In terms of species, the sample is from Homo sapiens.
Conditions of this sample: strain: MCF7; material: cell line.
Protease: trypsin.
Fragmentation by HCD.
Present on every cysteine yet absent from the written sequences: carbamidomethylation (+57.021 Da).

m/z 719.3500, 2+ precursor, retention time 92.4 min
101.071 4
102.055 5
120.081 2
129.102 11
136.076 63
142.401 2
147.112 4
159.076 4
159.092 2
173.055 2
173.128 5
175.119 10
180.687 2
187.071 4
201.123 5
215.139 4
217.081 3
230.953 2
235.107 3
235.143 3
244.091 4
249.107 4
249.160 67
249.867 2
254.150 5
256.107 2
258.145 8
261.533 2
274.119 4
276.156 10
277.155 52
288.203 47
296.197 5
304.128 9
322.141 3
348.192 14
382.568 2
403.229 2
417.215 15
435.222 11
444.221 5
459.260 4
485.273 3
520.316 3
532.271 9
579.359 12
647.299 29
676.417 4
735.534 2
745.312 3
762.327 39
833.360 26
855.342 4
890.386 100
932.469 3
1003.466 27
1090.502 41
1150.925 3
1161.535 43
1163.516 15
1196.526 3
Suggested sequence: LYASLGAN[Deamidated]DEDIR (0.99)
PTMs: deamidation on N8 | Elemental formula: C61H96N16O24 | Calculated mass: 1436.6783 Da | Precursor mass error: +4.9 ppm | Cleavages seen: 11 of 12
Peak identities:
* 102.06 = immonium E
* 136.08 = immonium Y
* 159.08 = int. AS
* 173.13 = int. SL-28
* 175.12 = y1
* 187.07 = int. AN[Deamidated]
* 201.12 = int. SL
* 235.11 = int. YA
* 244.09 = int. GAN[Deamidated]
* 249.16 = a2
* 258.15 = int. SLG
* 277.16 = b2
* 288.20 = y2
* 304.13 = int. YAS-18
* 322.14 = int. YAS
* 348.19 = b3
* 403.23 = y3
* 417.22 = b4-18
* 435.22 = b4
* 532.27 = y4
* 647.30 = y5
* 762.33 = y6
* 833.36 = y7
* 890.39 = y8
* 1003.47 = y9
* 1090.50 = y10
* 1161.54 = y11